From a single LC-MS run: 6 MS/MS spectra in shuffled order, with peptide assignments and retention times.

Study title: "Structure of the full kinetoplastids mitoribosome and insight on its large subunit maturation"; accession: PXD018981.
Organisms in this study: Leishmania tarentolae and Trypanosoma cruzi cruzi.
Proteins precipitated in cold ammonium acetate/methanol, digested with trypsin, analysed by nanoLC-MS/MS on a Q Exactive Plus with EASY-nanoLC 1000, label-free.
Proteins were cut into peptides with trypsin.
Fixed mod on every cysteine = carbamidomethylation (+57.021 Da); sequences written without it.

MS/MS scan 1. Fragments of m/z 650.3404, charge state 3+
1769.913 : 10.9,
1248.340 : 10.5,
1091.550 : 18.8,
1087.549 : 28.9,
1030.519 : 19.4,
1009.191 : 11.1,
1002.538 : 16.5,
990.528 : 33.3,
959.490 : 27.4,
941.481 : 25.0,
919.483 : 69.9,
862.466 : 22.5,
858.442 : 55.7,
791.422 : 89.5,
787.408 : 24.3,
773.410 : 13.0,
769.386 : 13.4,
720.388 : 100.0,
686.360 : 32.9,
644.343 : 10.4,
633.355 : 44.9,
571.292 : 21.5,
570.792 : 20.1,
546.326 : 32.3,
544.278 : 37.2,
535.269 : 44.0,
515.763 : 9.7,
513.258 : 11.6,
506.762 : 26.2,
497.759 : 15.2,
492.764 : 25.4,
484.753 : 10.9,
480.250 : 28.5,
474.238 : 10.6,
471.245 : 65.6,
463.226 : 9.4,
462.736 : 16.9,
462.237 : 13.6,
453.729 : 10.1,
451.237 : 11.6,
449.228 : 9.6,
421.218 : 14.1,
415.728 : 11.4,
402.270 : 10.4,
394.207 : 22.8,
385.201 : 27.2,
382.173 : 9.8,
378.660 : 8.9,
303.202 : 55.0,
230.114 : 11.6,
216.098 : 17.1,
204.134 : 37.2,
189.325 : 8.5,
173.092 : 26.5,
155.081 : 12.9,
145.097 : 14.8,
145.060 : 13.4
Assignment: SGATRVNTATAGAASSGSVVGK
Est. probability: 99%
Other contenders: none found
Peak identities:
204.134  y2
303.202  y3
402.270  y4
546.326  y6
633.355  y7
720.388  y8
791.422  y9
862.466  y10
919.483  y11
990.528  y12
1091.550  y13
145.060  b2
216.098  b3
686.360  b7
787.408  b8
394.207  b8^2
858.442  b9
959.490  b10
480.250  b10^2
1030.519  b11
515.763  b11^2
1087.549  b12
544.278  b12^2
773.410  y9-H2O
451.237  y11-H2O^2
769.386  b8-H2O
385.201  b8-H2O^2
421.218  b9-NH3^2
941.481  b10-H2O
471.245  b10-H2O^2
506.762  b11-H2O^2
535.269  b12-H2O^2
570.792  b13-H2O^2
571.292  b13-NH3^2
1002.538  a11
644.343  parent-H2O^3
145.097  internal-AT-CO
155.081  internal-AT-H2O
173.092  internal-AT
230.114  internal-GAT
Recorded at 50.3 min

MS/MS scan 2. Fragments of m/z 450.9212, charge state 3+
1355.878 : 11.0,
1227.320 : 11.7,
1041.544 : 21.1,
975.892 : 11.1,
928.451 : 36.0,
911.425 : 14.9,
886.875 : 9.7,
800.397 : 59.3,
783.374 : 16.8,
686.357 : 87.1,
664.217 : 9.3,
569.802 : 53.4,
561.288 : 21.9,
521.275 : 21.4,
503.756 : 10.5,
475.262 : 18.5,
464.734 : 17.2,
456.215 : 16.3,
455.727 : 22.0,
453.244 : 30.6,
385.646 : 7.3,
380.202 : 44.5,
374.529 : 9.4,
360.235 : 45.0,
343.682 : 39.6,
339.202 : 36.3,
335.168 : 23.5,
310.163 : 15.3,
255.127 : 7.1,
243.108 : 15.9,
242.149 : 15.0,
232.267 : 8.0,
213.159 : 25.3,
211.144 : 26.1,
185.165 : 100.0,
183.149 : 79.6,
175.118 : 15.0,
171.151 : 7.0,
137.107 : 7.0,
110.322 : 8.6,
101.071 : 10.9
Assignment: VLPLQNPNN(+0.98)GKR
Est. probability: 99%
Other contenders: none found
Peak identities:
175.118  y1
360.235  y3
475.262  y4
686.357  y6
343.682  y6^2
800.397  y7
928.451  y8
464.734  y8^2
1041.544  y9
521.275  y9^2
569.802  y10^2
380.202  y10^3
213.159  b2
335.168  y6-NH3^2
783.374  y7-NH3
911.425  y8-NH3
456.215  y8-NH3^2
561.288  y10-NH3^2
185.165  a2
183.149  internal-LP-CO
211.144  internal-LP
242.149  internal-LQ
243.108  internal-QN
339.202  internal-PLQ
453.244  internal-PLQN
101.071  imm(Q)
Recorded at 49.2 min

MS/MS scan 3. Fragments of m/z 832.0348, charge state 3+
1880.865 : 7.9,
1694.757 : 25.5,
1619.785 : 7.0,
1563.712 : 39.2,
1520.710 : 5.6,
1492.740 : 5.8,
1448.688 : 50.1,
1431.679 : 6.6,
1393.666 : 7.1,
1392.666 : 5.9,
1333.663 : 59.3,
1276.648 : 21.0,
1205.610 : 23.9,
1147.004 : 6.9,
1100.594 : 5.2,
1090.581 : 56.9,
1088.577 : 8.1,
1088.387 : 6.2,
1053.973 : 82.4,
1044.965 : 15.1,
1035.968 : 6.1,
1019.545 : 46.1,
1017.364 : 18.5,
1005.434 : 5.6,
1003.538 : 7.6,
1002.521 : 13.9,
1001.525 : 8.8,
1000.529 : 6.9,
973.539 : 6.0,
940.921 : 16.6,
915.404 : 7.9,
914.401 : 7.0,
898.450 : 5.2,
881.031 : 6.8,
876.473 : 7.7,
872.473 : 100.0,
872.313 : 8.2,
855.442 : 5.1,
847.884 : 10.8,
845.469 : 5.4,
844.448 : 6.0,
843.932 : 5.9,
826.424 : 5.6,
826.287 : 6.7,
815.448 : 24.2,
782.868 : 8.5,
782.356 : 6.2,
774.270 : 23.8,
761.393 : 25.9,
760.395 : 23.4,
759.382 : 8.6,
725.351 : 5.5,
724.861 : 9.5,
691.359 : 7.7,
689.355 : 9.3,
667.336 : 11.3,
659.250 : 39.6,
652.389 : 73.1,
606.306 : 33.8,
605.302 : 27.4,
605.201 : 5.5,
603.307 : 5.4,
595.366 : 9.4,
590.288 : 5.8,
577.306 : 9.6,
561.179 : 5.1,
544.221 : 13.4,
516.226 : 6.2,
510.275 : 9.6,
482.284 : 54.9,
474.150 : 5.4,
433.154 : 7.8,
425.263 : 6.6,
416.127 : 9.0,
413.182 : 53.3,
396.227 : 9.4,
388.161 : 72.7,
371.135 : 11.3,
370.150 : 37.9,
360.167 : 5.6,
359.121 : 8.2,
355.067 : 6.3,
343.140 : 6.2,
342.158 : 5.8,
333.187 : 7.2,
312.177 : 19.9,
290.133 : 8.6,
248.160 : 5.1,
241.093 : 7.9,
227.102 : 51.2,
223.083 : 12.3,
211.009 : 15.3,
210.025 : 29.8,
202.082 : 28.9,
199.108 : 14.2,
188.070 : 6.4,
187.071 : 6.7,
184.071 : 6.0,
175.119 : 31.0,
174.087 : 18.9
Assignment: NSWPEWMDN(+0.98)GADAFGYGIGLHR
Est. probability: 99%
Other contenders: none found
Peak identities:
175.119  y1
312.177  y2
425.263  y3
482.284  y4
595.366  y5
652.389  y6
815.448  y7
872.473  y8
1019.545  y9
510.275  y9^2
1090.581  y10
1205.610  y11
603.307  y11^2
1276.648  y12
1333.663  y13
667.336  y13^2
1448.688  y14
1563.712  y15
782.356  y15^2
1694.757  y16
847.884  y16^2
940.921  y17^2
1005.434  y18^2
1053.973  y19^2
1147.004  y20^2
202.082  b2
388.161  b3
855.442  y8-NH3
1002.521  y9-NH3
1431.679  y14-NH3
1044.965  y19-H2O^2
184.071  b2-H2O
370.150  b3-H2O
371.135  b3-NH3
174.087  a2
360.167  a3
187.071  internal-AD
199.108  internal-PE-CO
227.102  internal-PE
359.121  internal-DN(+0.98)GA
413.182  internal-WPE
433.154  internal-WMD
544.221  internal-PEWM
659.250  internal-PEWMD
Recorded at 136.2 min

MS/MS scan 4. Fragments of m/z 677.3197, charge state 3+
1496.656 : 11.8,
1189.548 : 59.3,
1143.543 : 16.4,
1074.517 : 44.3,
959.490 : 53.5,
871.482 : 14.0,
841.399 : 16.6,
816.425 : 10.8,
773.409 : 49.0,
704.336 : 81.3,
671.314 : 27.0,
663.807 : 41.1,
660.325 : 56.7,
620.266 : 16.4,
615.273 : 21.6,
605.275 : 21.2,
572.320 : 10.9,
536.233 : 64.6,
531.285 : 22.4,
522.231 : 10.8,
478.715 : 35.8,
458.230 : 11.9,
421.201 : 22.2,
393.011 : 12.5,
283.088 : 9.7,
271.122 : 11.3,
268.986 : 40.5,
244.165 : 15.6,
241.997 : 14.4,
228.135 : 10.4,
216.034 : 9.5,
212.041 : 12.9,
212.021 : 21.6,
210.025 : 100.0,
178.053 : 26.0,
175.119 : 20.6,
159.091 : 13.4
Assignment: MRSETVHN(+0.98)DWIEENLR
Est. probability: 99%
Other contenders: none found
Peak identities:
175.119  y1
531.285  y4
660.325  y5
773.409  y6
959.490  y7
1074.517  y8
1189.548  y9
663.807  y10^2
605.275  b5
704.336  b6
841.399  b7
421.201  b7^2
478.715  b8^2
536.233  b9^2
271.122  b2-NH3
620.266  b10-H2O^2
671.314  parent-H2O^3
228.135  internal-NL
159.091  imm(W)
Recorded at 94.1 min

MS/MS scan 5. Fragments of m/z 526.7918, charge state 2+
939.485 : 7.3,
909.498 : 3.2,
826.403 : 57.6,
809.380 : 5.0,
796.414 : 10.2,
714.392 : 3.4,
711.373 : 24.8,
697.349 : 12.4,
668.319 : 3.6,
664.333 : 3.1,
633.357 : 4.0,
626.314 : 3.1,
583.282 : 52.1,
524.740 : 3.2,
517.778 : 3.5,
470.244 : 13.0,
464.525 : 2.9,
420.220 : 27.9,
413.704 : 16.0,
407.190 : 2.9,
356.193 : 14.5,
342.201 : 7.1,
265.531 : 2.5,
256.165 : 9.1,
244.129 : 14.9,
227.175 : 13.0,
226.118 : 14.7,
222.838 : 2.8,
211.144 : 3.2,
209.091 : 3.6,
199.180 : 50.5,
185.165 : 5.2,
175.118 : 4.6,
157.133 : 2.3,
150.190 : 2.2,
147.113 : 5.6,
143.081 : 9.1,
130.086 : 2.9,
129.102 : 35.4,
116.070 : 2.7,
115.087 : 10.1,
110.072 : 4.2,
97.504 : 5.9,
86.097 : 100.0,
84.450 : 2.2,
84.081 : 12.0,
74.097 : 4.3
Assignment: LLDKYGTSR
Est. probability: 99%
Other contenders: none found
Peak identities:
175.118  y1
420.220  y4
583.282  y5
711.373  y6
356.193  y6^2
826.403  y7
413.704  y7^2
939.485  y8
470.244  y8^2
227.175  b2
342.201  b3
633.357  b5
809.380  y7-NH3
199.180  a2
517.778  parent-H2O^2
244.129  internal-DK
407.190  internal-DKY
84.081  imm(K-NH3)
86.097  imm(L/I)
Recorded at 63.0 min

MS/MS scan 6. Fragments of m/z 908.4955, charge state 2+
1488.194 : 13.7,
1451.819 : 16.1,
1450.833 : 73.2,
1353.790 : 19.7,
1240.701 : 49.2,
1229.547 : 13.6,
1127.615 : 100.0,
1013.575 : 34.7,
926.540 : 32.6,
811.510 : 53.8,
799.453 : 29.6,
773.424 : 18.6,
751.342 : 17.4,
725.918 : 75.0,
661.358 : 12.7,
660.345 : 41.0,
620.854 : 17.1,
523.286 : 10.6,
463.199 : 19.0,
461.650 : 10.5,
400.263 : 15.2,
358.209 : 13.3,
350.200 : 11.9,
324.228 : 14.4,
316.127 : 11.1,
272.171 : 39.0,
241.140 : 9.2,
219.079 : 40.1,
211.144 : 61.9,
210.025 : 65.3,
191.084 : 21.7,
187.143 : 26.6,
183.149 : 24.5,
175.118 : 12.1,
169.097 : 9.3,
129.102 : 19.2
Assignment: SMFPLINSN(+0.98)NLLAKPR
Est. probability: 98%
Other contenders: none found
Peak identities:
175.118  y1
272.171  y2
400.263  y3
811.510  y7
926.540  y8
1013.575  y9
1127.615  y10
1240.701  y11
620.854  y11^2
1353.790  y12
1450.833  y13
725.918  y13^2
799.453  y14^2
219.079  b2
463.199  b4
191.084  a2
183.149  internal-PL-CO
211.144  internal-PL
324.228  internal-PLI
358.209  internal-FPL
Recorded at 127.6 min